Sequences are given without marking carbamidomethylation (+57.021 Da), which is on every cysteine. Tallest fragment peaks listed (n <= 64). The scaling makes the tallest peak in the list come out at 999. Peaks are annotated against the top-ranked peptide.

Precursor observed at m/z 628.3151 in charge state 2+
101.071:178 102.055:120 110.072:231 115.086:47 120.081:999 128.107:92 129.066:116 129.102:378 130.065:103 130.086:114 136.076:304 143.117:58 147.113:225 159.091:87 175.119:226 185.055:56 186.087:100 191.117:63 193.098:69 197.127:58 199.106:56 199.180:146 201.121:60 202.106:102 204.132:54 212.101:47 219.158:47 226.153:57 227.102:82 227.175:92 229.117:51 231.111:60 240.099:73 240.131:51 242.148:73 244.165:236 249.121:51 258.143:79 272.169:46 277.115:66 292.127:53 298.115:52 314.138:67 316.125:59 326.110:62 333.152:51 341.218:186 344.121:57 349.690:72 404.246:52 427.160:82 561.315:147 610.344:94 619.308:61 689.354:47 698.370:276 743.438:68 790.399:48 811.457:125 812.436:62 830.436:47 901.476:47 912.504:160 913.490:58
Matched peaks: 110.07 [imm. H], 159.09 [imm. W], 175.12 [y(1)+], 316.13 [a(2)+], 326.11 [b(2)-H2O+], 344.12 [b(2)+], 349.69 [y(5)++], 427.16 [b(3)-H2O+], 561.32 [y(4)+], 619.31 [parent-H2O++], 698.37 [y(5)+], 811.46 [y(6)+], 912.50 [y(7)+]
Rank 1: (ac)-DWTIHSWIR (0.70)
Measured neutral mass: 1254.616 Da

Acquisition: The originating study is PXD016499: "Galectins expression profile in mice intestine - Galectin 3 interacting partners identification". Sample: Mus musculus. Conditions of this sample: strain: C57BL/6; material: jejunum enterocytes. enzyme=trypsin. Ion dissociation was performed by HCD.